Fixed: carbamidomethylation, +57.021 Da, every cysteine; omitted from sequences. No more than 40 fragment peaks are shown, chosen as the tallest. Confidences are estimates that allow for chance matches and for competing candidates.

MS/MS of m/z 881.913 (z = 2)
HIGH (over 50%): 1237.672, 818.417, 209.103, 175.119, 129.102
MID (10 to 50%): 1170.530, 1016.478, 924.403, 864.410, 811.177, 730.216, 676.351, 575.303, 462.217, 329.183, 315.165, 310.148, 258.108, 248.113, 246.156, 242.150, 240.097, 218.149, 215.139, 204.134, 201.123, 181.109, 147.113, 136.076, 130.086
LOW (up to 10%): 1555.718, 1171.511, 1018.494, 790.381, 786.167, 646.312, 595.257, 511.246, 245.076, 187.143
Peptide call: HATLEQEDYTIDEAK (confident, 99%)
Modified residues: none | Calculated monoisotopic mass: 1761.8057 Da | Explained intensity: 54% | Backbone bonds with an ion: 8 of 14 | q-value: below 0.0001
Matched peaks: 129.102 is y1-H2O | 130.086 is y1-NH3 | 136.076 is imm. Y | 147.113 is y1 | 181.109 is a2 | 187.143 is int. TL-CO | 201.123 is y2-NH3 | 209.103 is b2 | 215.139 is int. TL | 218.149 is y2 | 240.097 is int. EQ-H2O | 245.076 is int. ED | 258.108 is int. EQ | 310.148 is b3 | 329.183 is y3-H2O | 462.217 is y4 | 575.303 is y5 | 676.351 is y6 | 924.403 is b8

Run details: Material from Schistosoma mansoni was analysed. Sample details: material: male head; time: adult, 45 days after mouse infection; sex: male. For digestion, trypsin was used.